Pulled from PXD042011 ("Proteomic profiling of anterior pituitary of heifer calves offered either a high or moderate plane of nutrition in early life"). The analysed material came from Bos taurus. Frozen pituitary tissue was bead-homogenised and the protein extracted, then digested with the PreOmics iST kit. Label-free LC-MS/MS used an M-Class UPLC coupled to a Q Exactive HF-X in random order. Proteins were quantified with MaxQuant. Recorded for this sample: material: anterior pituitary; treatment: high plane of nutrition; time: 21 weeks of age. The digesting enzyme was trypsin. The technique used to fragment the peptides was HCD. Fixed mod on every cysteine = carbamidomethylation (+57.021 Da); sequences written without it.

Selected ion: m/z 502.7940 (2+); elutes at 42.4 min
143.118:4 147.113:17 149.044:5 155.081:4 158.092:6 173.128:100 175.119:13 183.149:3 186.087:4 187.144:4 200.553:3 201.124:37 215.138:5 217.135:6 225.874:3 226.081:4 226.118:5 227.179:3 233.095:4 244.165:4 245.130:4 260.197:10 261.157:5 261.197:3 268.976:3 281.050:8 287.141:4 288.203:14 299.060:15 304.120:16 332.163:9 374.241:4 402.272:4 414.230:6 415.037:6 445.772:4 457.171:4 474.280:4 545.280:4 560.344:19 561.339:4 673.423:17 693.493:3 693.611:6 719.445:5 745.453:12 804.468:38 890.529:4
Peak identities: y1 (147.11), y2 (260.20), y4 (402.27), y6 (560.34), y7 (673.42), y8 (804.47), b2 (201.12), b3 (332.16), a2 (173.13), internal-ML-CO (217.14), internal-ML (245.13)
Ranked matches: {"TVMLGTAAIK": 0.99}
Elemental formula: C44H81N11O13S
Calculated monoisotopic mass: 1003.5736 Da
Error: -0.2 ppm
Protein match: Ras-related protein Rab-25 (RAB25, Q58DW6)
Position in protein: 53-62
Species: Bos taurus